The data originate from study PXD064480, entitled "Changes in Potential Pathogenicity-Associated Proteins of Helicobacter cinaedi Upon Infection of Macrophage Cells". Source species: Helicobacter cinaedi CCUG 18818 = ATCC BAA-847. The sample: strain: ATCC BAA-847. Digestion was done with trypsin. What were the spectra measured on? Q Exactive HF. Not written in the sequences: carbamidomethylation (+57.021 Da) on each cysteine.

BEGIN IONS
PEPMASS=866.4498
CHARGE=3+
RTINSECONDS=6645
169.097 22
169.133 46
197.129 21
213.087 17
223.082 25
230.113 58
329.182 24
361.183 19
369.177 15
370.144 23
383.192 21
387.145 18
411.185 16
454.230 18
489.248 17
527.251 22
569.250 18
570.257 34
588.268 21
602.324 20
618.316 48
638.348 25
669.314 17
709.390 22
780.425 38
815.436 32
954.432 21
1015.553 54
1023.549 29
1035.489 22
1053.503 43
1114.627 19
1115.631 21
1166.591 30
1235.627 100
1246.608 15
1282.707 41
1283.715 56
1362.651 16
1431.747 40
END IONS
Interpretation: EHKIEADMVIPVPDSGVAAALGYSK
Certainty: probable, 90%
Mods: none
Calculated monoisotopic mass: 2596.3207 Da
Precursor error: +2.6 ppm
Intensity explained: 48%
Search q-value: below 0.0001
Precursor neutral mass: 2596.328 Da
Assignments: 169.133 int(PV-CO), 197.129 int(PV), 213.087 int(PD), 454.230 y4, 527.251 b9 2+, 618.316 y13 2+, 638.348 y6, 709.390 y7, 780.425 y8, 954.432 b8, 1023.549 y11, 1035.489 b9-H2O, 1053.503 b9, 1166.591 b10, 1235.627 y13, 1246.608 b11-NH3, 1431.747 y15